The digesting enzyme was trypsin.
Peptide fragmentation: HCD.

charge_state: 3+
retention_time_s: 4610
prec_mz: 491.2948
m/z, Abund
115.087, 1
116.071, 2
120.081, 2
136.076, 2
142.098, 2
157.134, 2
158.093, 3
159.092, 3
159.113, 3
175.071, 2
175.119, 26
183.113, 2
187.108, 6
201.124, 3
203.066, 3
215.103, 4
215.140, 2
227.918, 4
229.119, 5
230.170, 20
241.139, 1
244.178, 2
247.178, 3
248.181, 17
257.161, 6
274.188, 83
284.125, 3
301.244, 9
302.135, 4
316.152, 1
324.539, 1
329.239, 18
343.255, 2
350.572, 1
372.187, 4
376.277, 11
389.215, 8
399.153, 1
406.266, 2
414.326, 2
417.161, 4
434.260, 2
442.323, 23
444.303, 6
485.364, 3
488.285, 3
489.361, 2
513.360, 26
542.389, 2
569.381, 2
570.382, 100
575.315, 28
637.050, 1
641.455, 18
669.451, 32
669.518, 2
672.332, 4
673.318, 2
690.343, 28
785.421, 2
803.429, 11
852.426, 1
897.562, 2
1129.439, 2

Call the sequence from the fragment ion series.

Taking the precursor at m/z 491.2948 with its charge of 3+, we get a neutral mass of 1470.863 Da.

y ladder from the C-terminus, baseline water + proton = 19.018:
y1 175.119: +156.101 = R
y2 274.188: +99.069 = V
y3 389.215: +115.027 = D
y4 488.285: +99.070 = V
y5 575.315: +87.030 = S
y6 690.343: +115.028 = D
y7 803.429: +113.086 = L/I
What is left from the last y ion to MH+: 668.44 = a gap, left open

Here is the b series, read from the N-terminus and starting from a proton (1.007):
b1 329.239: +328.232 = V with the terminal +229.16
b2 442.323: +113.084 = L/I
b3 513.360: +71.037 = A
b4 570.382: +57.022 = G
b5 669.451: +99.069 = V
b7 897.562: +228.111 = maybe D + L/I, or E + V, or M + P; order not shown

Calculated mass 1470.861 Da; matched peptide (tmt)-VLAGVLDSVDVR. The steps do not tell L from I, so the letters chosen there are not shown by the ladders.

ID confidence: very strong
Annotated peaks:
y(1)-NH3: 158.093
internal-SV-CO: 159.113
internal-DS-CO: 175.071
y(1): 175.119
internal-SV: 187.108
internal-LD-CO: 201.124
internal-DS: 203.066
internal-VD: 215.103
internal-LD: 229.119
cleaved tag: 230.170
y(2)-NH3: 257.161
y(2): 274.188
internal-DSV-H2O: 284.125
a(1): 301.244
internal-DSV: 302.135
internal-LDS: 316.152
b(1): 329.239
y(3)-NH3: 372.187
y(3): 389.215
a(2): 414.326
internal-DSVD: 417.161
b(2): 442.323
a(3): 485.364
y(4): 488.285
b(3): 513.360
a(4): 542.389
b(4): 570.382
y(5): 575.315
a(5): 641.455
b(5): 669.451
y(6)-H2O: 672.332
y(6)-NH3: 673.318
y(6): 690.343
y(7)-H2O: 785.421
y(7): 803.429
b(7): 897.562